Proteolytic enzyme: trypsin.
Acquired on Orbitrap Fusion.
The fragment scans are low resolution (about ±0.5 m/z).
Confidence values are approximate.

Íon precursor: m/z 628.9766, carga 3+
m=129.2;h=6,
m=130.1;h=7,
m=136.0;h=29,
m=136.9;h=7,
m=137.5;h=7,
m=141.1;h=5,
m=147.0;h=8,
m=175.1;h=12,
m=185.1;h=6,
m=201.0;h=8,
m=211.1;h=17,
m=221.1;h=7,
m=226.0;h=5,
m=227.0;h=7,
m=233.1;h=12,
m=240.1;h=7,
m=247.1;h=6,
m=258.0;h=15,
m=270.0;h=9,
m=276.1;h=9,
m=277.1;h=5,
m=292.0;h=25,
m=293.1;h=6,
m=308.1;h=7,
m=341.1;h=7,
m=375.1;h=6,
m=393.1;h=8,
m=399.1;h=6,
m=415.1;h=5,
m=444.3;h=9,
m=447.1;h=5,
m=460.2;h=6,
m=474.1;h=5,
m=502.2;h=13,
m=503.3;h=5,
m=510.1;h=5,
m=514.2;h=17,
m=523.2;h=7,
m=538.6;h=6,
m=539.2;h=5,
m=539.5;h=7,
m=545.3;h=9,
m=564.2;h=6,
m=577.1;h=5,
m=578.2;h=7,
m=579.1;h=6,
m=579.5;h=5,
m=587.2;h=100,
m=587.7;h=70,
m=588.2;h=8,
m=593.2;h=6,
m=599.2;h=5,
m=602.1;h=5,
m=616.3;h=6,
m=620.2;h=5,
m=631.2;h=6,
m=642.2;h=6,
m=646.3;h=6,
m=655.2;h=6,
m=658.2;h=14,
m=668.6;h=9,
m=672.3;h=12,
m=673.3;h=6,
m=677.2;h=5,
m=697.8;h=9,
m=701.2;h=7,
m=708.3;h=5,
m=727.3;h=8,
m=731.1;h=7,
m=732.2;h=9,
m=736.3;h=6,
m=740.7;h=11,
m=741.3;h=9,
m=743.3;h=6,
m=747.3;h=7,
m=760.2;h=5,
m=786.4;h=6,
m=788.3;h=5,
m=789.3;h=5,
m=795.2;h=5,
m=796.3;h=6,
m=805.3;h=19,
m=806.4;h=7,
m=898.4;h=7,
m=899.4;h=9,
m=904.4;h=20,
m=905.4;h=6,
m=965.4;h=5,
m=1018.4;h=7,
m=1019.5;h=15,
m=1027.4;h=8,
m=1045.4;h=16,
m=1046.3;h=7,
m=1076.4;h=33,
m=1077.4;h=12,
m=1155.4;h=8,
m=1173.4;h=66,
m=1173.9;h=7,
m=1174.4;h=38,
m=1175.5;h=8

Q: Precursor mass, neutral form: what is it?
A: With 1.00728 as the proton mass, (m/z − 1.00728) × 3 = 1883.908 Da.

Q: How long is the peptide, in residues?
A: Residue count: 17.

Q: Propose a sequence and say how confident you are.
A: SGFLSGYPGDVFRPEEK
ID confidence: 99%
Next best: none close

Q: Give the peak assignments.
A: 136.0 (imm(Y)); 147.0 (y1); 258.0 (y2-H2O); 276.1 (y2); 292.0 (b3); 474.1 (b5-H2O); 502.2 (y4); 503.3 (y4 isotope); 510.1 (y8^2); 587.2 (y10^2); 658.2 (y5); 668.6 (y11^2); 697.8 (y12^2); 740.7 (y13^2 or b14^2); 805.3 (y6); 806.4 (y6 isotope); 899.4 (y16^2); 904.4 (y7); 905.4 (y7 isotope); 1019.5 (y8); 1076.4 (y9); 1077.4 (y9 isotope); 1155.4 (y10-H2O); 1173.4 (y10)

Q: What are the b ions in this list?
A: b3.